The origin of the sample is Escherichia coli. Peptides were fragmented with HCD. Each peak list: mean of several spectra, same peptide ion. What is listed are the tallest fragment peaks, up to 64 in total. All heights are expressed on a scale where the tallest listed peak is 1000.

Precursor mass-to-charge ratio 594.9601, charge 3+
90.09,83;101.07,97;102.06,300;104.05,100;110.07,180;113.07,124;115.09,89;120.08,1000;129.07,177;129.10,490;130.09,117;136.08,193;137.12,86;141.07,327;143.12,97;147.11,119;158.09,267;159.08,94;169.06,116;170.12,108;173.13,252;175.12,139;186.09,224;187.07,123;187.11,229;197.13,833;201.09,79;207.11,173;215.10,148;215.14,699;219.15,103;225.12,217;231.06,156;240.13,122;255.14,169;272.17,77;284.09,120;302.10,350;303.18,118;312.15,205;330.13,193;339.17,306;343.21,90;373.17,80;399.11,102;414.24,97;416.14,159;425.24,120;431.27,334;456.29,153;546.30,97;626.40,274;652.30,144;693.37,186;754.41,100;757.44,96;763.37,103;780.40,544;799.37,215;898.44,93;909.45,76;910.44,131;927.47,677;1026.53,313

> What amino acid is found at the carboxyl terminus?
That is lysine (K).

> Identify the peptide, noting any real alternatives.
1) ELNADDVVFSFDRQK (confidence 99%)

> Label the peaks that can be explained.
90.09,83 ?;101.07,97 imm Q;102.06,300 a1;104.05,100 ?;110.07,180 ?;113.07,124 ?;115.09,89 ?;120.08,1000 imm F;129.07,177 ?;129.10,490 y1-H2O;130.09,117 y1-NH3;136.08,193 ?;137.12,86 ?;141.07,327 ?;143.12,97 ?;147.11,119 y1;158.09,267 ?;159.08,94 ?;169.06,116 ?;170.12,108 ?;173.13,252 ?;175.12,139 ?;186.09,224 ?;187.07,123 ?;187.11,229 ?;197.13,833 ?;201.09,79 ?;207.11,173 ?;215.10,148 ?;215.14,699 a2;219.15,103 ?;225.12,217 b2-H2O;231.06,156 ?;240.13,122 ?;255.14,169 ?;272.17,77 ?;284.09,120 ?;302.10,350 internal ADD;303.18,118 ?;312.15,205 ?;330.13,193 internal DDV;339.17,306 b3-H2O;343.21,90 ?;373.17,80 ?;399.11,102 ?;414.24,97 y3-NH3;416.14,159 internal NADD;425.24,120 ?;431.27,334 y3;456.29,153 ?;546.30,97 y4;626.40,274 ?;652.30,144 ?;693.37,186 y5;754.41,100 ?;757.44,96 ?;763.37,103 y6-NH3;780.40,544 y6;799.37,215 ?;898.44,93 ?;909.45,76 y7-H2O;910.44,131 y7-NH3;927.47,677 y7;1026.53,313 y8